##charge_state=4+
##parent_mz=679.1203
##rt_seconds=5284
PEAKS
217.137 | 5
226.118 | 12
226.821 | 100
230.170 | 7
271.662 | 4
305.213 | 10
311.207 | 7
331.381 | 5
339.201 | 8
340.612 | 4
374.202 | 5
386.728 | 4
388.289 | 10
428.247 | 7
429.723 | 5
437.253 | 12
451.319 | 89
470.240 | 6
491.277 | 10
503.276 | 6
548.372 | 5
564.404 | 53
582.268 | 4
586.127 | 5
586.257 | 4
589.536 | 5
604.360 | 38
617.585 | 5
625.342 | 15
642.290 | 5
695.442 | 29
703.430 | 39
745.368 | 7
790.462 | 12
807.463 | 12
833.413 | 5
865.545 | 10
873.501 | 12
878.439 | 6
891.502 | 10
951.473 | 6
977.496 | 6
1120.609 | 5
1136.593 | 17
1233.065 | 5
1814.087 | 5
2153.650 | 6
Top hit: [+304.2071]-EGLVSTMNLQMGDPAGLMIK[+304.2071]
Probability correct: 99%
Modified residues: a TMTpro tag on the N-terminus and a TMTpro tag on K20
Backbone bonds with an ion: 10 of 19
Protein match: Uncharacterized protein (Bd1160, Q6MNS7)
Location: 364-383
Taxon: Bdellovibrio bacteriovorus
Order taken from the database: E1-G2, M7-N8, L9-A15, G16-L17
Assignments:
| m/z | ion |
|---|---|
| 451.319 | y1 |
| 564.404 | y2 |
| 695.442 | y3 |
| 865.545 | y5 |
| 491.277 | b2 |
| 604.360 | b3 |
| 703.430 | b4 |
| 790.462 | b5 |
| 891.502 | b6 |
| 1136.593 | b8 |
| 873.501 | b6-H2O |
| 226.118 | internal-PAG |
| 339.201 | internal-PAGL |
| 470.240 | internal-PAGLM |
| 305.213 | tag ion |

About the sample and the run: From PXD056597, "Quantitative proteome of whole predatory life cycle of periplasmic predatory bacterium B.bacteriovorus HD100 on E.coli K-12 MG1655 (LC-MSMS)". Species sampled: Bdellovibrio bacteriovorus HD100. The sample: strain: HD100 and K-12 MG1655; material: cell pellet; genotype: wild type; medium: Ca/HEPES buffer. Proteins were digested with trypsin. MS instrument: Orbitrap Fusion Lumos.